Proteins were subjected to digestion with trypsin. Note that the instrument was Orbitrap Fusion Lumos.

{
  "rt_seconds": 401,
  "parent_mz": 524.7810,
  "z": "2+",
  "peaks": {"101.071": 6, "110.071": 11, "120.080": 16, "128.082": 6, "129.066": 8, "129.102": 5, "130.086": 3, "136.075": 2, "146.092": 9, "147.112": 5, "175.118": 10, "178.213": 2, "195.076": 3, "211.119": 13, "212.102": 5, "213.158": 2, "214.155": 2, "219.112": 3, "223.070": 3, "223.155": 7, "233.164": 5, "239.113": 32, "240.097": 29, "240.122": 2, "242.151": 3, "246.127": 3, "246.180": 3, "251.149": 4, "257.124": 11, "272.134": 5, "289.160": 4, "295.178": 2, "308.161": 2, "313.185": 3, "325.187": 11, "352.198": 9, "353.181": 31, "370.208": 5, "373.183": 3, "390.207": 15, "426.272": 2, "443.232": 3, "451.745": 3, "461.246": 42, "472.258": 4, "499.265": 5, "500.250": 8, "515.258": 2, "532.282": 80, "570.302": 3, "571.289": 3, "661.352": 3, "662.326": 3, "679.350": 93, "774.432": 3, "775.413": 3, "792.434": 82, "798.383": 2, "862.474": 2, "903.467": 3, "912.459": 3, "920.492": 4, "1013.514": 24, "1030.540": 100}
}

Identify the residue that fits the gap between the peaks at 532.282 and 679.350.
That is a gap of 147.068, so it matches phenylalanine (F) (residue mass 147.068).

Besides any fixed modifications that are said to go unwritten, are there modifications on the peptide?
No, none to report.

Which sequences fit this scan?
QQLFAATNR
Confidence: very high, 99%

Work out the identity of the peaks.
y6 at 679.350 | y7 at 792.434 | y5 at 532.282 | y4 at 461.246 | b2-H2O at 239.113 | b3-NH3 at 353.181 | b2-NH3 at 240.097 | imm. F at 120.080 | y3 at 390.207 | b2 at 257.124 | y1 at 175.118 | b3-H2O at 352.198 | b4-NH3 at 500.250 | a1 at 101.071 | b3 at 370.208 | y2-NH3 at 272.134 | b4-H2O at 499.265 | y2 at 289.160 | y8 at 920.492 | y4-H2O at 443.232 | y6-NH3 at 662.326 | b5-NH3 at 571.289 | y7-NH3 at 775.413 | FA internal at 219.112 | QL internal at 242.151 | y8-NH3 at 903.467 | y8-H2O++ at 451.745 | b5-H2O at 570.302 | y3-NH3 at 373.183 | y5-NH3 at 515.258 | QL-CO internal at 214.155

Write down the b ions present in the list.
b2 and b3.

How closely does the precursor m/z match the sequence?
Expected m/z 524.7803; deviation +1.2 ppm.

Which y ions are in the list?
y1, y2, y3, y4, y5, y6, y7 and y8.

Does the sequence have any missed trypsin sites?
None were missed.